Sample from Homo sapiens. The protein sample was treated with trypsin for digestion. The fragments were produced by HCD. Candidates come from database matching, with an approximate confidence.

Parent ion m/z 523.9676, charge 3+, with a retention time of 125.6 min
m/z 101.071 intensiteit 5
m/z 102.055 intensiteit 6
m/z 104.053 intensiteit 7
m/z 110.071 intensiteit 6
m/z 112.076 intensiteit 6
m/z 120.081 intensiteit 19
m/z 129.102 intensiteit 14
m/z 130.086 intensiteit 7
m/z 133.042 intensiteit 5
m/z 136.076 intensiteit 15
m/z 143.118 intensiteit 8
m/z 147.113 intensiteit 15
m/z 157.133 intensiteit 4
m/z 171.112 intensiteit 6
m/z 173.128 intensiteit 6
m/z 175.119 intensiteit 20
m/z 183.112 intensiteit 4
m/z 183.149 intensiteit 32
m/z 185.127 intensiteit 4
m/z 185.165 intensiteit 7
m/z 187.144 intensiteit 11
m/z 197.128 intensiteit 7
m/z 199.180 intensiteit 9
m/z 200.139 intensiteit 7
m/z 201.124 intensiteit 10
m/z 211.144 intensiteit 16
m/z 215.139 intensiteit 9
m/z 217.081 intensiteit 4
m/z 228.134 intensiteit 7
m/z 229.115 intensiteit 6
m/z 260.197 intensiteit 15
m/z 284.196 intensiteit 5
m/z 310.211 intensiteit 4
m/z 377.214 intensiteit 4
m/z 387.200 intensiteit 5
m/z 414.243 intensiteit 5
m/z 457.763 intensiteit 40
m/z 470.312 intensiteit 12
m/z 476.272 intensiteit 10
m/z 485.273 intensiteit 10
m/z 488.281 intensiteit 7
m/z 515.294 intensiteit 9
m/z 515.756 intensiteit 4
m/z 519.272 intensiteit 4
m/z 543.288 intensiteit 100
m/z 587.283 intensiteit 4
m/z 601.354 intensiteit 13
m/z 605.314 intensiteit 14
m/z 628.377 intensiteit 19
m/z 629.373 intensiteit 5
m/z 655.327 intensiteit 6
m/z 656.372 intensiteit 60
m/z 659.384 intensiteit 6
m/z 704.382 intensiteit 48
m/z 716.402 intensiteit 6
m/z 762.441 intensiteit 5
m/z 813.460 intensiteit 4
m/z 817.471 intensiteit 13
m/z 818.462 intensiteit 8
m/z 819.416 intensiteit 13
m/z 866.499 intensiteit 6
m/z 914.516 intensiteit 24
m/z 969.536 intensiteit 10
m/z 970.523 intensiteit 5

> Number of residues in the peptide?
14 residues in total.

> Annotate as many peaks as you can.
147.113 = y1 +K | 260.197 = y2 +I | 476.272 = y4 +SE | 605.314 = y5 +E | 704.382 = y6 +V | 817.471 = y7 +I | 914.516 = y8 +P | 457.763 = y8^2 | 414.243 = b4 | 543.288 = b5 +E | 656.372 = b6 +I | 377.214 = b7^2 +P | 129.102 = y1-H2O | 130.086 = y1-NH3 | 515.294 = a5 | 628.377 = a6 | 143.118 = internal LG-CO | 171.112 = internal LG | 173.128 = internal SL-CO | 183.112 = internal SL-H2O | 183.149 = internal IP-CO | 201.124 = internal SL | 211.144 = internal IP | 217.081 = internal ES | 310.211 = internal PIV | 655.327 = internal PIVESE | 102.055 = immonium E

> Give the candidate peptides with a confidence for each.
1) RSLGEIPIVESEIK	very strong, 99%

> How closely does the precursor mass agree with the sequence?
The error is +2.3 ppm relative to the theoretical m/z of 523.9664.

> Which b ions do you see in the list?
b4, b5, b6 and b7.